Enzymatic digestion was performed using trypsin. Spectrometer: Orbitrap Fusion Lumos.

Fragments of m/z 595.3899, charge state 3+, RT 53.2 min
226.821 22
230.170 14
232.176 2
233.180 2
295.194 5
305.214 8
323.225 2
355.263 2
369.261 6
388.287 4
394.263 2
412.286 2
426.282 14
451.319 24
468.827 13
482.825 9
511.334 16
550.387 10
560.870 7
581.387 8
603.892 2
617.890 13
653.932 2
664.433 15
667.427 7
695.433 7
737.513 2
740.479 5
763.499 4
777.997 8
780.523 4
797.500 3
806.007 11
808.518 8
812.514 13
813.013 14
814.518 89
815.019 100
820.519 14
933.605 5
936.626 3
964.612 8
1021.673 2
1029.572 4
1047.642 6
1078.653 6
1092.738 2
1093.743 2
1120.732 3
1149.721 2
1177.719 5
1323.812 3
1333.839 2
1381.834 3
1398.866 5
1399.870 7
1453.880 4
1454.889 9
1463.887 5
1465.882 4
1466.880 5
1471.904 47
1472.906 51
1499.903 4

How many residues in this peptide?
8 residues.

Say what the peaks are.
451.32 y1 +K[+304.2071] | 550.39 y2 +V | 664.43 y3 +N | 763.50 y4 +V | 820.52 y5 +G | 933.61 y6 +I | 1047.64 y7 +N | 737.51 b1 +[+304.2071]-K[+304.2071] | 369.26 b1²⁺ | 426.28 b2²⁺ +N | 482.83 b3²⁺ +I | 511.33 b4²⁺ +G | 1120.73 b5 +V | 560.87 b5²⁺ | 617.89 b6²⁺ +N | 1333.84 b7 +V | 667.43 b7²⁺ | 1092.74 a5 | 305.21 tag ion | 1093.74 a5 13C

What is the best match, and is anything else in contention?
[+304.2071]-K[+304.2071]NIGVNVK[+304.2071] 0.99